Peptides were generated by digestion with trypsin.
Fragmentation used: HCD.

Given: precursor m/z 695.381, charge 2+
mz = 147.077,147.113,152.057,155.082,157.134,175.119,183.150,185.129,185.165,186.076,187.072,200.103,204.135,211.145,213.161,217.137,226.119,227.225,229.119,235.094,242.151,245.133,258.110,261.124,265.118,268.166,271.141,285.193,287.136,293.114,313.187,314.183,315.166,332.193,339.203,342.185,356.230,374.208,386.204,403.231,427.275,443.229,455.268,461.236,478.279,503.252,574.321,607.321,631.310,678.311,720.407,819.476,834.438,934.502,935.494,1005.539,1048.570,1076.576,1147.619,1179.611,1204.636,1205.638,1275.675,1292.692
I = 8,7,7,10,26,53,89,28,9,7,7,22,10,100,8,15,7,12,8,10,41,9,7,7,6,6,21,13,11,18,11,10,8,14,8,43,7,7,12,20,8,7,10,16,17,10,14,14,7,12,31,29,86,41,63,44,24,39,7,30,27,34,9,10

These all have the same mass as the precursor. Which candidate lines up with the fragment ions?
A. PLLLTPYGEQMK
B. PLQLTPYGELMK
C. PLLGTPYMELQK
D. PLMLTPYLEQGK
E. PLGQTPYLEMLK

Candidate D, PLMLTPYLEQGK.

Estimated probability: 90%
Peak assignments:
mz,ion
147.113,y1
183.150,a2
204.135,y2
211.145,b2
217.137,internal LM-CO
245.133,internal LM
258.110,internal EQ
261.124,internal PY
314.183,y3-H2O
315.166,y3-NH3
332.193,y3
342.185,b3
374.208,internal PYL
427.275,a4
443.229,y4-H2O
455.268,b4
461.236,y4
503.252,internal PYLE
574.321,y5
631.310,internal PYLEQ
834.438,y7
935.494,y8
1048.570,y9
1179.611,y10
1275.675,y11-NH3
1292.692,y11